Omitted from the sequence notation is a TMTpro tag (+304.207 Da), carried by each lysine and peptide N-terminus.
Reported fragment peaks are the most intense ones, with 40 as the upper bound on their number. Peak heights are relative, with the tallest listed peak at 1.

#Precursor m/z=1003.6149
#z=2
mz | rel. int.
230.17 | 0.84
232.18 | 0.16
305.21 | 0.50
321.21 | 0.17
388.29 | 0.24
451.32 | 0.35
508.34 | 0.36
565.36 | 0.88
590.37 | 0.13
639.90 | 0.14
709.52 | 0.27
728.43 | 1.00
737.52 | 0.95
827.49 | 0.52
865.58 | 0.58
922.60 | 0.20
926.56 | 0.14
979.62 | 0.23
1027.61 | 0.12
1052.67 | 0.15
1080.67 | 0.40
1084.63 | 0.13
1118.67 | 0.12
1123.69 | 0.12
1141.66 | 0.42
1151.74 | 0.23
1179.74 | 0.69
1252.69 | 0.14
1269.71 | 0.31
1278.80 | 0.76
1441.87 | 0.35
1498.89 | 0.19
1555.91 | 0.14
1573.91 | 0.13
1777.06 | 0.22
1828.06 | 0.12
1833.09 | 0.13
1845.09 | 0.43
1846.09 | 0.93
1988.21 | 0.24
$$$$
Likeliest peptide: KQGGTVVYGGK [0.99]
PTMs: only the fixed ones; Monoisotopic mass: 2005.2142 Da; Mass error: +0.5 ppm; Intensity explained: 73%; Bonds covered: 10 of 10; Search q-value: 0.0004; Precursor neutral mass: 2005.215 Da; Order not shown by the fragments: none
Fragment matches: cleaved tag = 305.21; y1 = 451.32; y2 = 508.34; y3 = 565.36; b6^2 = 590.37; b7^2 = 639.90; a1 = 709.52; y4 = 728.43; b1 = 737.52; y5 = 827.49; b2 = 865.58; b3 = 922.60; y6 = 926.56; b4 = 979.62; y7 = 1027.61; a5 = 1052.67; b5 = 1080.67; y8 = 1084.63; y9 = 1141.66; a6 = 1151.74; b6 = 1179.74; y10-17 = 1252.69; y10 = 1269.71; b7 = 1278.80; b8 = 1441.87; b9 = 1498.89; b10 = 1555.91

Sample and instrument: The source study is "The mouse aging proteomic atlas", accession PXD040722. The sample originates from Mus musculus. Sample conditions: strain: C57BL/6J; genotype: wild type; mixed in run: ages 6, 15, 24 and 30 months. Proteolysis: trypsin. The experiment used Orbitrap Fusion Lumos as its mass spectrometer.